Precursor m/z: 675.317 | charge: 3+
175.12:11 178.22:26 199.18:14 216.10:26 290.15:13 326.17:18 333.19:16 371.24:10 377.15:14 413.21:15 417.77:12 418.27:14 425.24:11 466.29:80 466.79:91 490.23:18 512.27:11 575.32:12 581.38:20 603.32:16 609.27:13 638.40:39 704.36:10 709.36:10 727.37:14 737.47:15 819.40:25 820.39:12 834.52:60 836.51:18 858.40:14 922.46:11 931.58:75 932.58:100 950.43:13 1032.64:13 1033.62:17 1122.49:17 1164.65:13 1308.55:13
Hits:
#1 LIDGGFIGEGDMDEELWK (0.90)
Mods: none
Chemical formula: C90H134N20O31S
Share of listed intensity explained: 14%
Backbone bonds with an ion: 8 of 17
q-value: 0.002
Neutral mass: 2022.929 Da
Peak identities:
199.18	a2
333.19	y2
575.32	y4
603.32	b6
704.36	y5
819.40	y6
950.43	y7
1122.49	y9
1308.55	y11
Probable second peptide in the scan: SQSPIDVMMTPPVGPLPVR (3+, m/z 674.36): y1 175.12, b2 216.10, y3 371.24, y5 581.38, y6 638.40, b7 727.37, y7 737.47, y8 834.52, y9 931.58

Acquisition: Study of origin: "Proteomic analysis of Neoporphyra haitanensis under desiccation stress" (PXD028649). The sample was sourced from Pyropia haitanensis. The sample: material: thalli; treatment: desiccation to 5% relative water content. Digest: trypsin. Mass spectrometer: Orbitrap Fusion Lumos. Fragmentation method: HCD.